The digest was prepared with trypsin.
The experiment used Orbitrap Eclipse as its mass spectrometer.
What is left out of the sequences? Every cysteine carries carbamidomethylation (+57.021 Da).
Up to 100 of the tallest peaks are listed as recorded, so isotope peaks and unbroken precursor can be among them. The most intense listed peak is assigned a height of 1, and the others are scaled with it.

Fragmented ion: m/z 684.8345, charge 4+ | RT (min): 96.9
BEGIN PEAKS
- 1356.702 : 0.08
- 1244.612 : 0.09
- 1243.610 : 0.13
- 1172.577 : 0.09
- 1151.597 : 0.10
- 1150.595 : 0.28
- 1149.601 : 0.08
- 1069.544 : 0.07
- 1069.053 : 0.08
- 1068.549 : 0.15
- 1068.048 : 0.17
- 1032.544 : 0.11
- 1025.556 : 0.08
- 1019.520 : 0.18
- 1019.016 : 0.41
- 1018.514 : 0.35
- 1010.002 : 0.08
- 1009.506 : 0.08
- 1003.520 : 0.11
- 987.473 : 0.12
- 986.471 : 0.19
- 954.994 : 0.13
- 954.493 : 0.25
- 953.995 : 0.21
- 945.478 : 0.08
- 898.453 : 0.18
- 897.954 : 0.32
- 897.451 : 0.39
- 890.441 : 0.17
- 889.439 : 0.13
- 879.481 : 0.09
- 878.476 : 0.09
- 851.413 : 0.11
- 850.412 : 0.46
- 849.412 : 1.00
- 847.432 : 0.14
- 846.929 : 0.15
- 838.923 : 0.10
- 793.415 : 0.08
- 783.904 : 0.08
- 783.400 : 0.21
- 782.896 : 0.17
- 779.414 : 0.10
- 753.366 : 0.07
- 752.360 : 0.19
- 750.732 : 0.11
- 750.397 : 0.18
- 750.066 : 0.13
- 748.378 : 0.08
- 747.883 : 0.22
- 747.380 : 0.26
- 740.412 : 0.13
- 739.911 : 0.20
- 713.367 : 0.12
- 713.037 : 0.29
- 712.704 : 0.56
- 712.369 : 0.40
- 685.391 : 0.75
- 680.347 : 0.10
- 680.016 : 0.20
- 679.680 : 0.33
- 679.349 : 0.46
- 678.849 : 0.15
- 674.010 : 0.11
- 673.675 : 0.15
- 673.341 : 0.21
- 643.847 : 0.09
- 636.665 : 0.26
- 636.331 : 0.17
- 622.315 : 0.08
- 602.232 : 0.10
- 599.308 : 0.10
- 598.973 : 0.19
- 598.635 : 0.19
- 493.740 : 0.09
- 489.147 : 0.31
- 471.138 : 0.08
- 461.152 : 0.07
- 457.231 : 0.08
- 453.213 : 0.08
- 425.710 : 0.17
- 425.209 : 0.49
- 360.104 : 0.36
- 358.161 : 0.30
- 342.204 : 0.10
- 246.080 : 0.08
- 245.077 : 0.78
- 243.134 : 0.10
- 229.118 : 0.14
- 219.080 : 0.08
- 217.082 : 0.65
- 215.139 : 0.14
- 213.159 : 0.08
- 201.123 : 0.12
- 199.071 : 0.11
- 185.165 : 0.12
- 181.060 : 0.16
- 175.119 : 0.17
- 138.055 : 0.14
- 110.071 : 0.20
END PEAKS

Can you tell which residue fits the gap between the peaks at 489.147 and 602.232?
The spacing of 113.085 matches leucine or isoleucine (L/I), whose residue mass is 113.084.

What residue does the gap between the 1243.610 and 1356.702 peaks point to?
The two peaks differ by 113.092; this matches leucine or isoleucine (L/I), residue mass 113.084.

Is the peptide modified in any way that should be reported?
No.

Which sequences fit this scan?
1) DEDELVELTQAHLASVHPGLEYDR: secure, 99%

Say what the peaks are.
110.071 → H immonium
175.119 → y1
185.165 → int. LV-CO
201.123 → int. VE-CO
213.159 → int. LV
215.139 → int. LT
217.082 → a2
229.118 → int. VE
243.134 → int. EL
245.077 → b2
246.080 → b2 iso1
342.204 → int. ELV
358.161 → int. DEL
360.104 → b3
425.209 → y7++
425.710 → y7++ iso1
453.213 → y3
457.231 → int. DELV
461.152 → a4
471.138 → b4-H2O
489.147 → b4
493.740 → y8++
598.635 → y16+++
598.973 → y16+++ iso1
599.308 → y16+++ iso2
602.232 → b5
636.331 → y17+++
636.665 → y17+++ iso1
678.849 → y12++
679.349 → y18+++
679.680 → y18+++ iso1
680.016 → y18+++ iso2
680.347 → y18+++ iso3
712.369 → y19+++
712.704 → y19+++ iso1
713.037 → y19+++ iso2
713.367 → y19+++ iso3
747.380 → y13++
747.883 → y13++ iso1
748.378 → y13++ iso2
750.066 → y20+++
750.397 → y20+++ iso1
750.732 → y20+++ iso2
752.360 → y6
753.366 → y6 iso1
782.896 → y14++
783.400 → y14++ iso1
783.904 → y14++ iso2
846.929 → y15++
847.432 → y15++ iso1
849.412 → y7
850.412 → y7 iso1
851.413 → y7 iso2
897.451 → y16++
897.954 → y16++ iso1
898.453 → y16++ iso2
945.478 → y17-NH3++
953.995 → y17++
954.493 → y17++ iso1
954.994 → y17++ iso2
986.471 → y8
987.473 → y8 iso1
1009.506 → y18-H2O++
1010.002 → y18-H2O++ iso1
1018.514 → y18++
1019.016 → y18++ iso1
1019.520 → y18++ iso2
1068.048 → y19++
1068.549 → y19++ iso1
1069.053 → y19++ iso2
1172.577 → y10
1243.610 → y11
1244.612 → y11 iso1
1356.702 → y12

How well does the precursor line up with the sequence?
From the calculated m/z, 684.8332, an error of +1.8 ppm follows.

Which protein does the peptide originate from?
DUF1059 domain-containing protein (CAB90_01305, A0A2I7W5P1), residues 17 to 40; the same sequence is also encoded elsewhere (other genes: 1).